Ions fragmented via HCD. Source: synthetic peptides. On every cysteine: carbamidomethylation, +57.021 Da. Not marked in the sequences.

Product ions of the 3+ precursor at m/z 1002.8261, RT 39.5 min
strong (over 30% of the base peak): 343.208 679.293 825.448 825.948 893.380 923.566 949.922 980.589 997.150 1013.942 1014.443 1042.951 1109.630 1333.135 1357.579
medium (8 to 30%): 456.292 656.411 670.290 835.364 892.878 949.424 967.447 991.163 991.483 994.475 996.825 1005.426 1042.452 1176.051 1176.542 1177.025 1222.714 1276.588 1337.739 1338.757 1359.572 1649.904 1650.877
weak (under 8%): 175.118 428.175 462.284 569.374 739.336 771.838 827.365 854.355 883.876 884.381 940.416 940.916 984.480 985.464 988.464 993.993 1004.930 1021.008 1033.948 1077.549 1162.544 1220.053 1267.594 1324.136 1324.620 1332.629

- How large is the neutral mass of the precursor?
  Result 3005.456 Da; calc: (m/z − 1.00728) × 3.

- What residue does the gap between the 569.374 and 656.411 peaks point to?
  With a residue mass of 87.032, serine (S) matches the gap of 87.037.

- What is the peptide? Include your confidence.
  EGARGHMDLSSSEPSQDIEGPGLSILPAR (99%)

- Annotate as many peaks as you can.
  precursor-NH3 3+ at 997.15 | b19 2+ iso1 at 1014.44 | y16 2+ iso1 at 825.95 | y10 at 980.59 | y3 at 343.21 | b18 2+ iso1 at 949.92 | y16 2+ at 825.45 | b17 2+ iso1 at 893.38 | b20 2+ iso1 at 1042.95 | b19 2+ at 1013.94 | y11 at 1109.63 | b13 at 1357.58 | b13 2+ at 679.29 | y9 at 923.57 | b17 2+ at 892.88 | b18 2+ at 949.42 | y6 at 656.41 | b20 2+ at 1042.45 | y4 at 456.29 | b13-H2O 2+ at 670.29 | precursor-H2O 3+ at 996.83 | b19-NH3 2+ at 1005.43 | b16 2+ at 835.36 | b9 at 967.45 | y12 at 1222.71 | y13 at 1337.74 | b18-H2O 2+ iso1 at 940.92 | int PSQD at 428.18 | b17-H2O 2+ iso1 at 884.38 | b26 2+ at 1332.63 | b8 at 854.36 | b20-NH3 2+ at 1033.95 | b19-H2O 2+ at 1004.93 | b17-H2O 2+ at 883.88 | b7 at 739.34 | y1 at 175.12 | y9 2+ at 462.28 | y5 at 569.37 | b18-H2O 2+ at 940.42